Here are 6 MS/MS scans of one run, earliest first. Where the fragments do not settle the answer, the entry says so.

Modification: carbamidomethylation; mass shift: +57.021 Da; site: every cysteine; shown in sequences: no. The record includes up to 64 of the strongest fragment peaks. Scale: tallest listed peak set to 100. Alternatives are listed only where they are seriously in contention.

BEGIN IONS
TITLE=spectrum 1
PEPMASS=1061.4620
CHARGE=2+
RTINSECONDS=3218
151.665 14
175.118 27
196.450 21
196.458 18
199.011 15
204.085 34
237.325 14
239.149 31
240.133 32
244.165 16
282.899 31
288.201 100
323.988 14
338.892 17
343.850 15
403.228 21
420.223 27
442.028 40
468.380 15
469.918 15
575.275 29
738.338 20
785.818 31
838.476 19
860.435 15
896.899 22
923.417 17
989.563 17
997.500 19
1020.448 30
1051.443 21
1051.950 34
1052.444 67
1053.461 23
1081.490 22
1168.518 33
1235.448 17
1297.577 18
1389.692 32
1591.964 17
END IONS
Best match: QKYEEM[Oxidation]QSSAGQYGDDLR via the M+1 peak (confidence 90%) / QKYEEM[Oxidation]Q[Deamidated]SSAGQYGDDLR (confidence 5%)
Interpreted peaks (best match):
y1	175.118
b2-H2O	239.149
b2-NH3	240.133
y2	288.201
y3	403.228
b3	420.223
y5	575.275
y6	738.338
y8	923.417
precursor-H2O++	1051.950
precursor-NH3++	1052.444
y10	1081.490
y11	1168.518

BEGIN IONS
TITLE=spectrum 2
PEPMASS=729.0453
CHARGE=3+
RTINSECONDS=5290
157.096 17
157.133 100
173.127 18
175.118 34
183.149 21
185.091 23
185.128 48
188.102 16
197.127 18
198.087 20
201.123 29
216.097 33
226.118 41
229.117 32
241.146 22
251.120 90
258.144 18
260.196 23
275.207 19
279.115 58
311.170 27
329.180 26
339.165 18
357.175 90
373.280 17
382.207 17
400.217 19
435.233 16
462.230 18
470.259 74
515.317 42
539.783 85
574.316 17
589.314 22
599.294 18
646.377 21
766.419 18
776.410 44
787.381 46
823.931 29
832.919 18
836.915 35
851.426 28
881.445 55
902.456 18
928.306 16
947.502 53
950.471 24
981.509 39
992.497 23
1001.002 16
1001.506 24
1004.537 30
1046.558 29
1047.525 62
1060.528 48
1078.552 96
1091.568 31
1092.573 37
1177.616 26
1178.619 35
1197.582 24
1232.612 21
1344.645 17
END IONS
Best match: AINTLVTQFHSASANN[Deamidated]GPTLK (confidence 95%)
Interpreted peaks:
a2	157.133
b2	185.128
y2	260.196
internal-INT-H2O	311.170
internal-INT	329.180
b4-H2O	382.207
b4	400.217
y5	515.317
y12++	599.294
y15++	787.381
y16++	836.915
y9	902.456
y19-NH3++	992.497
y19++	1001.002
y19++ isotope	1001.506
y11	1060.528
y12	1197.582
y13	1344.645

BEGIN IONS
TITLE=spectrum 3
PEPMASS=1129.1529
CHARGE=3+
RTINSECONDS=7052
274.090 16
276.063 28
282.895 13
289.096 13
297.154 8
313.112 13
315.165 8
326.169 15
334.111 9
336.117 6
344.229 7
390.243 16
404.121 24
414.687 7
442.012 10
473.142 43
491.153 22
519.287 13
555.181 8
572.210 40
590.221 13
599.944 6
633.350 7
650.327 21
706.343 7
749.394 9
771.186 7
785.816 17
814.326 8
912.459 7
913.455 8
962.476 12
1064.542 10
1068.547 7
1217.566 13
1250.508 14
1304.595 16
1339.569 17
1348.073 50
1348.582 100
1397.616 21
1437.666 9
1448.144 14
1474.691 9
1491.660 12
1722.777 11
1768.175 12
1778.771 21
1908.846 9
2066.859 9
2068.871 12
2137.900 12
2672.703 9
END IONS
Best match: DCQSVVPVEMTACQGSCGLSSSMYVMESKR via the M+2 peak (confidence 98%)
Interpreted peaks:
b2	276.063
internal-CQ	289.096
internal-QSV-H2O	297.154
internal-QSV	315.165
internal-PVE	326.169
y3	390.243
b3	404.121
b4-H2O	473.142
b4	491.153
y4	519.287
b5-H2O	572.210
b5	590.221
y5	650.327
y6	749.394
y7	912.459
y7 isotope	913.455
y10	1217.566
y11	1304.595
y24-NH3++	1339.569
y24++	1348.073
y24++ isotope	1348.582
y25++	1397.616
y13	1474.691
y16	1778.771
y18	2066.859
y19	2137.900

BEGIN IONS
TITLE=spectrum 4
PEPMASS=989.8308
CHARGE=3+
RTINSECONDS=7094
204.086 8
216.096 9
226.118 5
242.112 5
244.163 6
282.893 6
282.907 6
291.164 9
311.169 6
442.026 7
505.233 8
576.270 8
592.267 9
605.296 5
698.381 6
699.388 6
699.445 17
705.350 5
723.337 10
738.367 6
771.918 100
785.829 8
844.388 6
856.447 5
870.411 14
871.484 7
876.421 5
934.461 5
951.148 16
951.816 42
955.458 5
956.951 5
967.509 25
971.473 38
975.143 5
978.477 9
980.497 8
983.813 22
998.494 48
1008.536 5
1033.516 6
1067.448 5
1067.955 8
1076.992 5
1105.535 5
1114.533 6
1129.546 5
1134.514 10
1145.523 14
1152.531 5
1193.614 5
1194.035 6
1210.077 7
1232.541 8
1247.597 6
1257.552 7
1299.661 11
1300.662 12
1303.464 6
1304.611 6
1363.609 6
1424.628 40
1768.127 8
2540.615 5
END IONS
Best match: DALRETAVDHSNDPARFQEDLLNIAR via the M+1 peak (confidence 90%)
Interpreted peaks:
y6	699.445
y13++	771.918
b8	856.447
y25+++	951.148
b9	971.473
precursor-NH3+++	983.813
y17++	998.494
b19++	1076.992
y19++	1105.535
b20++	1134.514
b22++	1247.597
b23++	1304.611
b13	1424.628

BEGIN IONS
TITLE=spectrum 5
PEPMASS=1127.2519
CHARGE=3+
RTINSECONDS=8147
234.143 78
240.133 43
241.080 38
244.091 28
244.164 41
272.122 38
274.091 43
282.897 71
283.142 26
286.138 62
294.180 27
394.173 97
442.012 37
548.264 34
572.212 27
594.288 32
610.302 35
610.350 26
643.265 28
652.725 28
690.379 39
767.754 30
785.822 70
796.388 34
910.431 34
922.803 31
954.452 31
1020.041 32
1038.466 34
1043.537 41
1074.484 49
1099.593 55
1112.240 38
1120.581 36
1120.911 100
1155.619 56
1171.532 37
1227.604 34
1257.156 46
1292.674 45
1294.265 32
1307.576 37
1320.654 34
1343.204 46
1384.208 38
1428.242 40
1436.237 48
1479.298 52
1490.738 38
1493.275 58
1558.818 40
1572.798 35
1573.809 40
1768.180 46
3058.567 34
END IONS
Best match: GVEILTAMSRPVQLSDRETLLNSATTSLCSK via the M+2 peak (confidence 55%) / GVEILTAMSRPVQLSDRETLLN[Deamidated]SATTSLCSK via the M+1 peak (confidence 30%) / anything else (confidence 15%)
Interpreted peaks (best match):
y2	234.143
b3	286.138
y3	394.173
y5	594.288
y7	796.388
y9	954.452
precursor-H2O+++	1120.581
precursor-NH3+++	1120.911
b11	1155.619
b26-NH3++	1384.208
b27++	1436.237
b29++	1572.798

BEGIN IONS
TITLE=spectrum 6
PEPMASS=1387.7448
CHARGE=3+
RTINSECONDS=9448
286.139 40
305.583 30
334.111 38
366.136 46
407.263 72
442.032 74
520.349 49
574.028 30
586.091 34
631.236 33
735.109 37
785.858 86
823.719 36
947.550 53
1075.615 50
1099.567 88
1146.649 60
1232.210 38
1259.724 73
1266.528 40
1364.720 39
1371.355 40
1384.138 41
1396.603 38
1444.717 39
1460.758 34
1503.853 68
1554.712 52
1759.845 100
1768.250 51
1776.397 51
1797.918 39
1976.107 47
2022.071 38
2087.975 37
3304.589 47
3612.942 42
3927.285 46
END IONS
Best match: DTVLSALNREPTM[Oxidation]DISPETVGTLSLIMLAQAQEVIFLK via the M+1 peak (confidence 85%) / anything else (confidence 15%)
Interpreted peaks:
y3	407.263
y4	520.349
y8	947.550
y9	1075.615
b10	1099.567
y10	1146.649
y11	1259.724
b13	1444.717
y13	1503.853
b16	1759.845

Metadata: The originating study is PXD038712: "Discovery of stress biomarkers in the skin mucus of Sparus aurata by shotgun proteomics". The biological material was derived from Sparus aurata. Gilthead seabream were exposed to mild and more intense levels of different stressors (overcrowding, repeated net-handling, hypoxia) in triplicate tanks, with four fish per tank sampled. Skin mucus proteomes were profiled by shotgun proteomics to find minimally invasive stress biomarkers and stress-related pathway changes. Recorded for this sample: material: skin mucus; treatment: hypoxia. The peptides result from digestion with trypsin. MS used: Q Exactive.